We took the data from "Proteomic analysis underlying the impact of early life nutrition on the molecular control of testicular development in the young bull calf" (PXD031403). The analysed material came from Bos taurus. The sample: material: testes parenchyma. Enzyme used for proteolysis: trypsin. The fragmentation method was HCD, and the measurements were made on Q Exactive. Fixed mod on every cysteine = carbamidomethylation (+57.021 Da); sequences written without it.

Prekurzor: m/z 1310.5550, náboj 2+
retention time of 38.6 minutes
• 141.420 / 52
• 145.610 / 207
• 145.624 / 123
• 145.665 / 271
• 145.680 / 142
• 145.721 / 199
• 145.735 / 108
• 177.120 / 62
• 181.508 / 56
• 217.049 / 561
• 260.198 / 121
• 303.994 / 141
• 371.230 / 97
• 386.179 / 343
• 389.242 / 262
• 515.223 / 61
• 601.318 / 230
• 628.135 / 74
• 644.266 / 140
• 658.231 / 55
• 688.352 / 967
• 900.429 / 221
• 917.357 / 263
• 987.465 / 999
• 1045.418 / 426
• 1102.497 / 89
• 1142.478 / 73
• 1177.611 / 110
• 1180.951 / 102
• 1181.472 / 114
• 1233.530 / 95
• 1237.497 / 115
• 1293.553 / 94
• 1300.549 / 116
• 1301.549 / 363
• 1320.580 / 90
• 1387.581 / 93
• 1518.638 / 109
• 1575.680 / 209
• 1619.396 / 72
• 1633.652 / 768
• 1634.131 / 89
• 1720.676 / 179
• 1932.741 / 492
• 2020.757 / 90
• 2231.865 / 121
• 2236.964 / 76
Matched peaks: y2 = 260.198, y3-H2O = 371.230, b4 = 386.179, y3 = 389.242, b5 = 515.223, y5 = 601.318, b6 = 644.266, y6 = 688.352, y8 = 900.429, b9 = 917.357, y9 = 987.465, b10 = 1045.418, y10 = 1102.497, b11 = 1142.478, b23++ = 1180.951, y11 = 1233.530, b24++ = 1237.497, b13 = 1300.549, p-H2O++ = 1301.549, y12 = 1320.580, b14 = 1387.581, b15 = 1518.638, y15 = 1575.680, b16 = 1633.652, b17 = 1720.676, b19 = 1932.741, b22 = 2231.865
Interpretation: RGGDEESGEQPSASMDSPDSPDELK [99%]
Modifications: none
Monoisotopic mass: 2619.0878 Da
Precursor error: +2.9 ppm
Intensity explained: 73%
Backbone bonds with an ion: 16 of 24
Source protein: A-kinase anchoring protein 12 (AKAP12, A0A3Q1MSB2)
Position in protein: 510-534
Protein's organism: Bos taurus
Neutral mass: 2619.095 Da